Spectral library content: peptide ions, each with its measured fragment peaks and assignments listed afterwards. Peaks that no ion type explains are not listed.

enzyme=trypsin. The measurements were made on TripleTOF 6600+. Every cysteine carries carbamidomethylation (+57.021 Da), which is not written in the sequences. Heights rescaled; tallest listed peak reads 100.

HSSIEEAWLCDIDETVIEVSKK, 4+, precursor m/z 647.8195
(102.055,7%) "immonium E"
(110.070,5%) "immonium H"
(129.101,5%) "y(1)-H2O"
(159.091,80%) "immonium W"
(201.123,4%) "int. SI"
(216.133,3%) "int. SK"
(225.098,4%) "b(2)"
(241.082,5%) "int. EE-H2O"
(258.123,9%) "int. AW"
(259.093,3%) "int. EE"
(274.122,8%) "int. LC"
(276.065,16%) "int. CD"
(312.130,4%) "b(3)"
(362.240,11%) "y(3)"
(389.147,13%) "int. LCD"
(397.217,3%) "a(4)"
(407.203,3%) "b(4)-H2O"
(425.214,11%) "b(4)"
(461.308,8%) "y(4)"
(504.176,5%) "int. CDID"
(536.250,3%) "b(5)-H2O"
(554.260,18%) "b(5)"
(574.317,3%) "y(10)^2"
(590.349,16%) "y(5)"
(630.857,4%) "y(11)^2"
(655.300,5%) "a(6)"
(665.293,7%) "b(6)-H2O"
(683.299,54%) "b(6)"
(703.434,21%) "y(6)"
(726.344,13%) "a(7)"
(736.329,16%) "b(7)-H2O"
(754.339,100%) "b(7)"
(759.381,10%) "y(13)-H2O^2"
(802.503,14%) "y(7)"
(903.549,14%) "y(8)"
(912.424,8%) "a(8)"
(922.402,8%) "b(8)-H2O"
(940.417,55%) "b(8)"
(1032.602,12%) "y(9)"
(1053.496,6%) "b(9)"
(1129.608,4%) "y(10)-H2O"
(1147.625,33%) "y(10)"
(1260.712,10%) "y(11)"
(1375.732,28%) "y(12)"
(1518.740,8%) "y(13)-NH3"
(1535.763,84%) "y(13)"
(1648.847,58%) "y(14)"
(1834.929,19%) "y(15)"
(1905.976,3%) "y(16)"
Certainty: secure

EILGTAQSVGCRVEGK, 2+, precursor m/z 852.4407
(215.140,2%) "a(2)"
(333.183,2%) "y(3)"
(588.338,2%) "y(5)"
(674.846,2%) "y(13)^2"
(805.393,3%) "y(7)"
(904.470,2%) "y(8)"
(991.495,4%) "y(9)"
(1119.552,1%) "y(10)"
(1348.657,2%) "y(13)"
(1461.760,4%) "y(14)"
(1703.872,100%) "prec"
Certainty: secure

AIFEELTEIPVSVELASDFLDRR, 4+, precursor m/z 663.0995
(120.078,10%) "immonium F"
(157.133,16%) "a(2)"
(185.130,5%) "b(2)"
(197.128,7%) "int. PV"
(231.099,5%) "int. TE"
(259.091,5%) "int. EE"
(277.118,3%) "int. FE"
(331.219,7%) "y(2)"
(332.196,5%) "b(3)"
(406.161,7%) "int. FEE"
(535.283,10%) "y(14)^3"
(590.284,3%) "b(5)"
(611.317,6%) "y(10)^2"
(703.362,12%) "b(6)"
(704.365,33%) "y(12)^2"
(786.399,7%) "b(7)-H2O"
(804.402,9%) "b(7)"
(915.461,13%) "b(8)-H2O"
(923.479,9%) "y(16)^2"
(933.443,16%) "b(8)"
(1030.555,7%) "y(18)^2"
(1046.542,14%) "b(9)"
(1095.080,3%) "y(19)^2"
(1603.837,100%) "y(14)"
(1947.042,5%) "y(17)"
Certainty: secure

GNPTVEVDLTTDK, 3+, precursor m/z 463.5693
(155.042,10%) "b(2)-NH3"
(262.139,22%) "y(2)"
(353.143,14%) "b(4)-NH3"
(451.237,19%) "b(5)-H2O"
(577.314,34%) "y(5)"
(581.267,19%) "b(6)-NH3"
(598.275,29%) "b(6)"
(609.317,72%) "y(11)^2"
(641.308,15%) "int. PTVEVD"
(674.324,14%) "y(6)-H2O"
(692.345,100%) "y(6)"
(697.355,14%) "b(7)"
(773.410,10%) "y(7)-H2O"
(791.409,14%) "y(7)"
(920.468,19%) "y(8)"
Certainty: secure